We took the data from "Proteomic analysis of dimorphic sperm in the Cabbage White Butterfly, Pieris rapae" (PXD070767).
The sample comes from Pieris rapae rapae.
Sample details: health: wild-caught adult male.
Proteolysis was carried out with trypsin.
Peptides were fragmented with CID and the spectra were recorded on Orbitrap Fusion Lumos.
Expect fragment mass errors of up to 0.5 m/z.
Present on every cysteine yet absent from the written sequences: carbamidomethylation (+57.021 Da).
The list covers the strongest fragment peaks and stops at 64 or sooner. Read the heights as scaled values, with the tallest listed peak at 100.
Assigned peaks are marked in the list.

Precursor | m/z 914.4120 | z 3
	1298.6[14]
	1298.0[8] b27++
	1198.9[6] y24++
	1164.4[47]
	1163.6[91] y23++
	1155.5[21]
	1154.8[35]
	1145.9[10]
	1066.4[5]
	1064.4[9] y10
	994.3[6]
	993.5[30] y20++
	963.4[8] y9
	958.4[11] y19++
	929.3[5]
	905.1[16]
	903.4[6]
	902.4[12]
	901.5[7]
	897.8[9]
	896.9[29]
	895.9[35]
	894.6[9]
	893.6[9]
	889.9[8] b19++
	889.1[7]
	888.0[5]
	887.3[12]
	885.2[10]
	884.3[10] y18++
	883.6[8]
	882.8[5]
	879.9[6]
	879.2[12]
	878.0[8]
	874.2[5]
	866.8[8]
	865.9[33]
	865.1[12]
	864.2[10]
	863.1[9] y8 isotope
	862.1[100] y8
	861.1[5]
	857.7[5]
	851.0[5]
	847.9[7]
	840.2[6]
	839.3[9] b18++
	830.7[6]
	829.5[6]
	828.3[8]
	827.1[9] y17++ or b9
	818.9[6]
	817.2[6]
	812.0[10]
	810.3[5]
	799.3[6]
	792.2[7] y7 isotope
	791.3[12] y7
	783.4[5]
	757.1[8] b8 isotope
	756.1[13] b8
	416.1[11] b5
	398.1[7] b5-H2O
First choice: SADAAPGWAFDGSSTGQATTANSDTNLK, high
Calculated monoisotopic mass: 2740.2212 Da
Bonds covered: 10 of 27